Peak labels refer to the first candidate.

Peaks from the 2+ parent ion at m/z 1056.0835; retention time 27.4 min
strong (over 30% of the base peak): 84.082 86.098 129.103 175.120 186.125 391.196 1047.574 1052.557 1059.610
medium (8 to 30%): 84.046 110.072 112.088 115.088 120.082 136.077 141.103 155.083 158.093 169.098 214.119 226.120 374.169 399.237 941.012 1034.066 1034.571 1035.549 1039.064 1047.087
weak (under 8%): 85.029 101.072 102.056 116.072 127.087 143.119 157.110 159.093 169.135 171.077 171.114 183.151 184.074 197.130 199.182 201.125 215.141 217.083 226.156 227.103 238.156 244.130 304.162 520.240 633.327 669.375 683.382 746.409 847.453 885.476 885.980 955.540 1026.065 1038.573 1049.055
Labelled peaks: y1 +R = 175.120; y2 +E = 304.162; y3 +S = 391.196; y4 +E = 520.240; y5 +L = 633.327; y6 +L = 746.409; y7 +T = 847.453; y9 +VL = 1059.610; y16 2+ = 885.476; b2 +NV = 214.119; b4 +KG = 399.237; b10 = 1052.557; b13 2+ +VLT = 683.382; y1-H2O = 157.110; y1-NH3 = 158.093; y3-NH3 = 374.169; y17-NH3 2+ = 941.012; a2 = 186.125; precursor-H2O 2+ = 1047.087; precursor-NH3 2+ = 1047.574; internal GP-CO = 127.087; internal GP = 155.083; internal PV-CO = 169.135; internal PV = 197.130; internal LT = 215.141; internal ES = 217.083; imm E-H2O = 84.046; imm K-NH3 = 84.082; imm L/I = 86.098; imm E = 102.056; imm R-NH3 = 112.088; y16 2+ iso1 = 885.980
Peptide: NVKGPVREGDVLTLLESER
Assignment confidence: 99%
Modifications: none
Monoisotopic mass: 2110.1382 Da
Precursor error: +6.7 ppm
Measured neutral mass: 2110.152 Da
Order not fixed by the main ion series: N1-V2, P5-D10, V11-L12

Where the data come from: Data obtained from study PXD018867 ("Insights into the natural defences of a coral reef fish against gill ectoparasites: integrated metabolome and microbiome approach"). Sample details: material: gill mucus. Enzyme: trypsin. The fragmentation method was HCD, and the measurements were made on Q Exactive.